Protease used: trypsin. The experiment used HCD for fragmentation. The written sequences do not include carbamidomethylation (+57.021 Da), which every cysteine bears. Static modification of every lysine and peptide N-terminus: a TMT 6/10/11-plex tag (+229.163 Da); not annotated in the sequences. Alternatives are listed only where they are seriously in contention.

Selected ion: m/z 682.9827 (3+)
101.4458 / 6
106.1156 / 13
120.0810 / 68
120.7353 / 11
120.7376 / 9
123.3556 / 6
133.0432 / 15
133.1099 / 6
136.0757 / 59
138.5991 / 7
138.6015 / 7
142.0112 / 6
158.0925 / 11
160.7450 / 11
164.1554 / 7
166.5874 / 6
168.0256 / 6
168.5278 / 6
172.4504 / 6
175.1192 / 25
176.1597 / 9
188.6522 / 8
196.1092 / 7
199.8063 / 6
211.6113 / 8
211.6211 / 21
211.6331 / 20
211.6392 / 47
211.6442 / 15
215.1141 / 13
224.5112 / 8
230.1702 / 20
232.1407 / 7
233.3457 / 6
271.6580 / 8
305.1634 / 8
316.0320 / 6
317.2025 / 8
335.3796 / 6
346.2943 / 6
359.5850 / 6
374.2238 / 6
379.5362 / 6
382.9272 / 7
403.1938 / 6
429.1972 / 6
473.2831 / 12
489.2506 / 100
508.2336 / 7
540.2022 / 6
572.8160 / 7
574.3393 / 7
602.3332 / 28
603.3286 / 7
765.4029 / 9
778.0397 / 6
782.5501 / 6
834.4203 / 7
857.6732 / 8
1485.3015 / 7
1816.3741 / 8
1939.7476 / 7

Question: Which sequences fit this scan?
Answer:
1) SGDIYSFGCNDEGALGR: 0.99

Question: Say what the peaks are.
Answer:
| m/z | ion |
|---|---|
| 489.2506 | b3 |
| 120.0810 | Imm-F |
| 136.0757 | Imm-Y |
| 602.3332 | b4 |
| 175.1192 | y1 |
| 230.1702 | tag ion |
| 133.0432 | Imm-C(cam) |
| 215.1141 | y2-NH3 |
| 473.2831 | y5 |
| 158.0925 | y1-NH3 |
| 765.4029 | b5 |
| 317.2025 | b1 |
| 834.4203 | b6-H2O |
| 232.1407 | y2 |
| 574.3393 | a4 |
| 374.2238 | b2 |

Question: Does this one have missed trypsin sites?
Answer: No missed sites.

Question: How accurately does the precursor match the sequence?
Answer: Expected m/z 682.9845; deviation -2.6 ppm.